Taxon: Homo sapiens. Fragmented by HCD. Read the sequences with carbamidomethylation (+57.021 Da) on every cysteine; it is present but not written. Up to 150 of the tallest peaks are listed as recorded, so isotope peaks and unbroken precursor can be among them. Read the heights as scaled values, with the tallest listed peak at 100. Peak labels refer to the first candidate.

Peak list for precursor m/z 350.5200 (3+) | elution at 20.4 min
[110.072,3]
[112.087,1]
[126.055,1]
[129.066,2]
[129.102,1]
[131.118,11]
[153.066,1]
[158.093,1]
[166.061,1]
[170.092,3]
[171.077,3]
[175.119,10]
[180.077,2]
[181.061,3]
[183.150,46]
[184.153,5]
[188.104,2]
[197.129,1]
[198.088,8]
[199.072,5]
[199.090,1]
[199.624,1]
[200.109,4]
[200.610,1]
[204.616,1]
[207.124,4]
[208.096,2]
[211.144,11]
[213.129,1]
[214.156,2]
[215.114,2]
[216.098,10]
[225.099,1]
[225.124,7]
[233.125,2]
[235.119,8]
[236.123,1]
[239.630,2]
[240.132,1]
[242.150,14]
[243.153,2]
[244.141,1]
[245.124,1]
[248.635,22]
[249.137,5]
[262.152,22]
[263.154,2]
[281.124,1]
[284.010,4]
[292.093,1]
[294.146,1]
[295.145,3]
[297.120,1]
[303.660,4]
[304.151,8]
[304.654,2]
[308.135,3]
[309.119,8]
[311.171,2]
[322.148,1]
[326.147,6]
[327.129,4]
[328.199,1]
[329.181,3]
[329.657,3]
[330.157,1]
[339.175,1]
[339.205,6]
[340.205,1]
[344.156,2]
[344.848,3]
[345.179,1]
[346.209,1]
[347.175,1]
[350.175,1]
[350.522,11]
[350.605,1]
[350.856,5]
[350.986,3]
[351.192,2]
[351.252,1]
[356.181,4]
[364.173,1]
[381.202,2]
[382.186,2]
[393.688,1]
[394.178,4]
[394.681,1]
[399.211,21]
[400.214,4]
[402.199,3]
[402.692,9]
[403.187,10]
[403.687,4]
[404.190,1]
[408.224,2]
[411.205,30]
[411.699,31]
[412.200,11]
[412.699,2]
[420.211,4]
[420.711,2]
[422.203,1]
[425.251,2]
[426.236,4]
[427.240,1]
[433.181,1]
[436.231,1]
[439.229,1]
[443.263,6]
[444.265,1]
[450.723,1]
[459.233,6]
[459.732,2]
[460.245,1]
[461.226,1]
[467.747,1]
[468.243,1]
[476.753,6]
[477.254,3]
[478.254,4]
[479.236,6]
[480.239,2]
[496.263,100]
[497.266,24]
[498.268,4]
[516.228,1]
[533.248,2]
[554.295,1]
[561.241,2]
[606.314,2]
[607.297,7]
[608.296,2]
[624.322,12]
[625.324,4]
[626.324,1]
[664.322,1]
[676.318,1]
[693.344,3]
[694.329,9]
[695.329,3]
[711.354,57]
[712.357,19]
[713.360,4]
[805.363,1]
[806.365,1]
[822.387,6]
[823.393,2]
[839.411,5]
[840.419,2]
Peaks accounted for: 110.072 immonium H | 112.087 immonium R-NH3 | 158.093 y1-NH3 | 175.119 y1 | 183.150 a2 | 184.153 a2 13C | 188.104 internal-QS-CO | 198.088 internal-QS-H2O | 199.090 internal-QS-H2O 13C | 200.109 y3 2+ | 200.610 y3 2+ 13C | 207.124 internal-PH-CO | 211.144 b2 | 214.156 internal-LQ-CO | 216.098 internal-QS | 225.099 internal-HS | 235.119 internal-PH | 236.123 internal-PH 13C | 239.630 y4-H2O 2+ | 240.132 y4-H2O 2+ 13C | 242.150 internal-LQ | 243.153 internal-LQ 13C | 244.141 y2-H2O | 245.124 y2-NH3 | 248.635 y4 2+ | 249.137 y4 2+ 13C | 262.152 y2 | 263.154 y2 13C | 303.660 y5-H2O 2+ | 304.151 y5-NH3 2+ | 304.654 y5-NH3 2+ 13C | 311.171 internal-LQS-H2O | 326.147 internal-QSQ-H2O | 329.181 internal-LQS | 339.205 b3 | 344.156 internal-QSQ | 344.848 prec-NH3 3+ | 345.179 prec-NH3 3+ 13C | 347.175 y6-H2O 2+ | 350.522 prec 3+ | 350.856 prec 3+ 13C | 351.192 prec 3+ 13C2 | 356.181 y6 2+ | 381.202 y3-H2O | 382.186 y3-NH3 | 399.211 y3 | 400.214 y3 13C | 408.224 b4-H2O | 411.205 y7-H2O 2+ | 411.699 y7-NH3 2+ | 412.200 y7-NH3 2+ 13C | 412.699 y7-NH3 2+ 13C2 | 420.211 y7 2+ | 420.711 y7 2+ 13C | 426.236 b4 | 427.240 b4 13C | 467.747 y8-H2O 2+ | 468.243 y8-NH3 2+ | 476.753 y8 2+ | 477.254 y8 2+ 13C | 478.254 y4-H2O | 479.236 y4-NH3 | 480.239 y4-NH3 13C | 496.263 y4 | 497.266 y4 13C | 498.268 y4 13C2 | 554.295 b5 | 606.314 y5-H2O | 607.297 y5-NH3 | 608.296 y5-NH3 13C | 624.322 y5 | 625.324 y5 13C | 626.324 y5 13C2 | 693.344 y6-H2O | 694.329 y6-NH3 | 695.329 y6-NH3 13C | 711.354 y6 | 712.357 y6 13C | 713.360 y6 13C2 | 822.387 y7-NH3 | 823.393 y7-NH3 13C | 839.411 y7 | 840.419 y7 13C
Interpretation: PLQSQPHSR
Probability correct: 90%
Other candidates: n/a
Mods: none; Elemental formula: C44H72N16O14; Intensity explained: 81%; Backbone bonds with an ion: 8 of 8; Taxon: Homo sapiens; Precursor neutral mass: 1048.538 Da; Order not fixed by the main ion series: none